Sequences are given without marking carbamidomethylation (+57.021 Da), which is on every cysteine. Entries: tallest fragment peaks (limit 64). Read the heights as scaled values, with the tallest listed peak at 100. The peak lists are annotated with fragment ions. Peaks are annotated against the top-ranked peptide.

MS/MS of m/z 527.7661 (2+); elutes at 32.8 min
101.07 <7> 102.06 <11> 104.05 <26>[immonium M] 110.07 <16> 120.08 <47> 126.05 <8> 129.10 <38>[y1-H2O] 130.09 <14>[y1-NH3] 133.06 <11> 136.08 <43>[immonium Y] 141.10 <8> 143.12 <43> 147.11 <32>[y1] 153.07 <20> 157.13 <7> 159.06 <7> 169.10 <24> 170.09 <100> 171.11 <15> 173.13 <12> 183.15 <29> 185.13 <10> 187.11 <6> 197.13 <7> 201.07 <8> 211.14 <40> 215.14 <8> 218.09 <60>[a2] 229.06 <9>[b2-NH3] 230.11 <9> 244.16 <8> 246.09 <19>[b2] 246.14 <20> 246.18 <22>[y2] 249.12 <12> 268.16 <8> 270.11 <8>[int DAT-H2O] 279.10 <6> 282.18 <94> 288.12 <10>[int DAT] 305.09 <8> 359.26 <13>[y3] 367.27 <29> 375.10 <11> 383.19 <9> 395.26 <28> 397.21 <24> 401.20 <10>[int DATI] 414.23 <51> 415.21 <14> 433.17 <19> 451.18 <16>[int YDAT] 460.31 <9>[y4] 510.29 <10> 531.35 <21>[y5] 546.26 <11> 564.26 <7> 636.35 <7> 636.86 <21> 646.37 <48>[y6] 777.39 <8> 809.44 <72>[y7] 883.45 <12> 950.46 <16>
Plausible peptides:
#1 NMYDATIVK, 99%
Chemical formula: C46H75N11O15S; Explained intensity: 35%; Protein match: Uncharacterized protein LOC116301037 (LOC116301037, A0A6P8IGJ0); Protein positions: 196-204; Observed mass: 1053.518 Da; Order not fixed by the main ion series: N1-M2

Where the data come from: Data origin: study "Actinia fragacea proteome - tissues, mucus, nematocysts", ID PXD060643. Species sampled: Actinia fragacea. Sample conditions: extract: SDT buffer protein extract, trypsin digest. Peptides were generated by digestion with trypsin. The instrument was Q Exactive HF.